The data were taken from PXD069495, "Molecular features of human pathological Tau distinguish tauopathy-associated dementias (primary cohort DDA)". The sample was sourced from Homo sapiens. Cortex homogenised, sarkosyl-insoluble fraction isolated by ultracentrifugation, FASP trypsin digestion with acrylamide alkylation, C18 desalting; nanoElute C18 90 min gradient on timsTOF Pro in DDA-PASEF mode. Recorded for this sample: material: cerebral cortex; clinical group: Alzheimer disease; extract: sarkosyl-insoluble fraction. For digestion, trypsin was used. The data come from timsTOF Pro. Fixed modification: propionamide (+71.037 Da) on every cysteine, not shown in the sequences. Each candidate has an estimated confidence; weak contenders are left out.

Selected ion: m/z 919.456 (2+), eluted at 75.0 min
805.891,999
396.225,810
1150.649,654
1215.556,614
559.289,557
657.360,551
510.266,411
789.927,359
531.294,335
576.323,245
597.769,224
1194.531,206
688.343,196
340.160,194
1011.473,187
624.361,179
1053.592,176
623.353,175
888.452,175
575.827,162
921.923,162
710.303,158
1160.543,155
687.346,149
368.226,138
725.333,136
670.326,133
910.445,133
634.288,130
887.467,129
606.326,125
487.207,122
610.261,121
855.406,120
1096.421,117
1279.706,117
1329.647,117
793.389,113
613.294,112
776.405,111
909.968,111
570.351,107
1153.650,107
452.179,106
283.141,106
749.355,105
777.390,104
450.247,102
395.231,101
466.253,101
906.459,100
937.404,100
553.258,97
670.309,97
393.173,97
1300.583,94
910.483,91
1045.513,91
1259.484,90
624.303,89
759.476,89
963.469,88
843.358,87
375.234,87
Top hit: INPANIGFSTLTMESDK
Chance of being right: 85%
Also possible: anything else [15%]
Molecular formula: C79H128N20O28S
Bonds covered: 6 of 16
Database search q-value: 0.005
Precursor neutral mass: 1836.897 Da
Cleavage: one end was not made by the enzyme
Stretches of unproven order: I1-N2, P3-A4, G7-F8, S9-L11, T12-K17
Peak annotations: int. NPA at 283.141, b4 at 396.225, b5 at 510.266, b6-NH3 at 606.326, b6 at 623.353, y6 at 710.303, y15 2+ at 805.891, p-H2O 2+ at 910.445, y9 at 1011.473, y11 at 1215.556